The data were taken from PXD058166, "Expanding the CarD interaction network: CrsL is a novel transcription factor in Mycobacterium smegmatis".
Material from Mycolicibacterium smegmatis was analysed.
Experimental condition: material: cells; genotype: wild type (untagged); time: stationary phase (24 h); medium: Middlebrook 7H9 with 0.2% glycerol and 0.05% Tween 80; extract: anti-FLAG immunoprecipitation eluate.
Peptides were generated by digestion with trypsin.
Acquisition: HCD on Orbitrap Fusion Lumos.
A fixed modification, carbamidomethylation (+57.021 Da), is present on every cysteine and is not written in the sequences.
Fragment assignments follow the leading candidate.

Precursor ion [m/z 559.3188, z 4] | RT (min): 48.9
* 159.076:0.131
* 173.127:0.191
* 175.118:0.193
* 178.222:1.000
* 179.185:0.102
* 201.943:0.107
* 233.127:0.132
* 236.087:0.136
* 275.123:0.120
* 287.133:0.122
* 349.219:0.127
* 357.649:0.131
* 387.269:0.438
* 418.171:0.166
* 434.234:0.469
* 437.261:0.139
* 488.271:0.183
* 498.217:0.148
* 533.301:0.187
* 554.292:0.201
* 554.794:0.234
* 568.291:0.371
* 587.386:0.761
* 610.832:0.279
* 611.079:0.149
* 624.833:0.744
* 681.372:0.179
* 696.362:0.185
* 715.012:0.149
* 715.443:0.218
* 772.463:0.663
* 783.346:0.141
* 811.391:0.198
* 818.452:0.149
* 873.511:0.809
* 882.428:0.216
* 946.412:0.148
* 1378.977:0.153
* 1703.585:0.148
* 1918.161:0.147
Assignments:
175.118,y(1)+ +R
387.269,y(3)+ +LV
587.386,y(5)+ +SL
715.443,y(6)+ +Q
772.463,y(7)+ +G
873.511,y(8)+ +T
437.261,y(8)++
568.291,b(10)++
624.833,b(11)++ +L
681.372,b(12)++ +I
488.271,b(13)+++ +T
349.219,y(6)-H2O++
159.076,int(TG)
287.133,int(TGQ)
Putative IDs:
* KEKVDFAGPYLITGQSLLVR | high
Theoretical neutral mass: 2233.2471 Da
Precursor error: -0.4 ppm
Intensity explained: 49%
Backbone bonds with an ion: 8 of 19
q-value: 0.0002
Protein: Glutamate binding protein (MSMEG_2727, A0QVX3)
Order not shown by the fragments: K1-Y10, S16-L17, L18-V19
Probably co-isolated: VTPAEEAVADYVTSAR, 3+, precursor 560.28. Ions: y(4)+ 434.234, y(5)+ 533.301, y(6)+ 696.362, y(7)+ 811.391, y(8)+ 882.428